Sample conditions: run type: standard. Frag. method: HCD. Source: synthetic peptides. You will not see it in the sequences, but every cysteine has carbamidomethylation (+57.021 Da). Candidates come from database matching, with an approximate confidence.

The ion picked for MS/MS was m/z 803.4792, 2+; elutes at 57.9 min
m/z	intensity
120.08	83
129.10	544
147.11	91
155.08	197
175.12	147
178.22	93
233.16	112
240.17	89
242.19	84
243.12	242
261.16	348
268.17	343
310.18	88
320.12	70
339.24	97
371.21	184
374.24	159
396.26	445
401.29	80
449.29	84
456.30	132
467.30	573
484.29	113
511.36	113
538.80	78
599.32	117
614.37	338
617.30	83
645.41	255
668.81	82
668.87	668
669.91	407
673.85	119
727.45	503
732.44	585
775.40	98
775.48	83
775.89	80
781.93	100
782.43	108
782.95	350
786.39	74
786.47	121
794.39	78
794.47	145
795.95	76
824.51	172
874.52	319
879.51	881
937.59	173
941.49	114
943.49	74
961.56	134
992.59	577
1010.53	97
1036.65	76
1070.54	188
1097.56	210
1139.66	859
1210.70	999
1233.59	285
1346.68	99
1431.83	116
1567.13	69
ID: GPLKAFLFSPFLLR
Assignment confidence: 0.99
Modified residues: none | Theoretical neutral mass: 1604.9443 Da | Precursor mass error: -0.3 ppm | Backbone bonds with an ion: 10 of 13 | Observed mass: 1604.944 Da | Residues whose order the peaks leave open: G1-P2, P10-F11
Interpreted peaks:
y1	175.12
y3	401.29
y5	645.41
y6	732.44
y7	879.51
y8	992.59
y9	1139.66
y10	1210.70
b2	155.08
b3	268.17
b4	396.26
b5	467.30
b6	614.37
b7	727.45
b8	874.52
b9	961.56
b13	1431.83
b5-H2O	449.29
a3	240.17
prec-H2O^2+	794.47
internal FL-CO	233.16
internal LK	242.19
internal FL	261.16
internal PLK	339.24
internal FLL	374.24
imm(F)	120.08